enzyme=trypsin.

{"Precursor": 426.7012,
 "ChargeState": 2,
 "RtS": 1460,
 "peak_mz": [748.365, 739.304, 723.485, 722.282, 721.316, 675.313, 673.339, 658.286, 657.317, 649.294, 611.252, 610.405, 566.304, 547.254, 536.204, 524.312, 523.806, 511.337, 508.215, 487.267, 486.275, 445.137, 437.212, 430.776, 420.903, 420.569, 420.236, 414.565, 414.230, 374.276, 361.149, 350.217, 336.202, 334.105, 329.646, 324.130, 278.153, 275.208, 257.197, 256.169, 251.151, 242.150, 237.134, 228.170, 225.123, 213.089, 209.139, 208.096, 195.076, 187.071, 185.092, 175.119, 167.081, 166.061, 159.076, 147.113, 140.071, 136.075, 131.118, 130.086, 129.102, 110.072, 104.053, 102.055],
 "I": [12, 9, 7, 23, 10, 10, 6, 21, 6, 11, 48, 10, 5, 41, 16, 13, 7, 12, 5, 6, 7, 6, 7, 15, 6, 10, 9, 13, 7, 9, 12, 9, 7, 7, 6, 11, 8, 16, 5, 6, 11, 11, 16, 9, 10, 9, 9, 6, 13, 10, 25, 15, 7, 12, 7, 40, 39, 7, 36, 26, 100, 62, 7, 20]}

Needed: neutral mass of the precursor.
Neutral mass: 851.388 Da; formula: (m/z − 1.00728) × 2.

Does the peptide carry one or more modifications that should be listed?
Yes, the peptide carries oxidation on M5.

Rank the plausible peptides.
1. LQGEM[Oxidation]MK (confidence 90%)
2. LQGEMM[Oxidation]K (confidence 5%)
Localization is not certain.

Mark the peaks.
147.113	y1 +K
278.153	y2 +M
611.252	y5 +GEM[Oxidation]
739.304	y6 +Q
242.150	b2 +LQ
129.102	y1-H2O
130.086	y1-NH3
547.254	y5-CH4SO
675.313	y6-CH4SO
722.282	y6-NH3
225.123	b2-NH3
334.105	int. GEM[Oxidation]
102.055	imm(E)
104.053	imm(M)
Another precursor seems to contribute: ETGEHLVHVKK (3+), giving y2 275.208, y3 374.276, y4 511.337, y5 610.405, y6 723.485